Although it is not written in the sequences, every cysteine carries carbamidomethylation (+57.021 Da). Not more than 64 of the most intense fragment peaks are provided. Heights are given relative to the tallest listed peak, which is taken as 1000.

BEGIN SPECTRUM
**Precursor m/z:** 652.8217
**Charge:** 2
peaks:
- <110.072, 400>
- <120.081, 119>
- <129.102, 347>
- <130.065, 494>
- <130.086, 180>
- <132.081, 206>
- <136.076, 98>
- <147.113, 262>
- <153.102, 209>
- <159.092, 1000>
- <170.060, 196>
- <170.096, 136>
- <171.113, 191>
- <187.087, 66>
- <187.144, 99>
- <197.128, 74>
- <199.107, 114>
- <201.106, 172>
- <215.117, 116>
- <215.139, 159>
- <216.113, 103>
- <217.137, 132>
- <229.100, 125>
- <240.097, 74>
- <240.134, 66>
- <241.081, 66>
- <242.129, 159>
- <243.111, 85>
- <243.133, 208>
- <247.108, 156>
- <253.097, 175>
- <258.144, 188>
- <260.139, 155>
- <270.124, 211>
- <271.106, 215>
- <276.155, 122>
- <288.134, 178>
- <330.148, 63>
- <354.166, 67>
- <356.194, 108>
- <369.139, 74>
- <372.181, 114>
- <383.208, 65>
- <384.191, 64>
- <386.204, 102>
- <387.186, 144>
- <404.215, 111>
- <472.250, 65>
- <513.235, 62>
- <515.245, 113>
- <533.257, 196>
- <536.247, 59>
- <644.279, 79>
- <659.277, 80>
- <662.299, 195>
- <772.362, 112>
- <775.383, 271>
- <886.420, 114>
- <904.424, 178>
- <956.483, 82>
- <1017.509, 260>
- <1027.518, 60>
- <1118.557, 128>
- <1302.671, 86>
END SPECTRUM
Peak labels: imm(W) 159.092, y1-H2O 129.102, y6 775.383, y1 147.113, y8 1017.509, b2-H2O 270.124, int(LE) 243.133, y4 533.257, y5 662.299, y2-H2O 258.144, y1-NH3 130.086, y7 904.424, b2 288.134, int(TL) 215.139, a2 260.139, y3-NH3 387.186, y9 1118.557, y2 276.155, y7-H2O 886.420, y4-H2O 515.245, y3 404.215, y3-H2O 386.204, int(TL-CO) 187.144, int(TL-H2O) 197.128, b3-H2O 383.208
Peptide matches:
1. WTLELEEQEK (99%)
Chemical formula: C58H89N13O21 | Bond coverage: 9 of 9 | Precursor neutral mass: 1303.629 Da | Order taken from the database: none

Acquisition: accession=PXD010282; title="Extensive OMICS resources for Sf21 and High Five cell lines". The study's record names Spodoptera frugiperda and Trichoplusia ni. The digest was prepared with trypsin. Note that fragments of known charge are reported as if singly charged.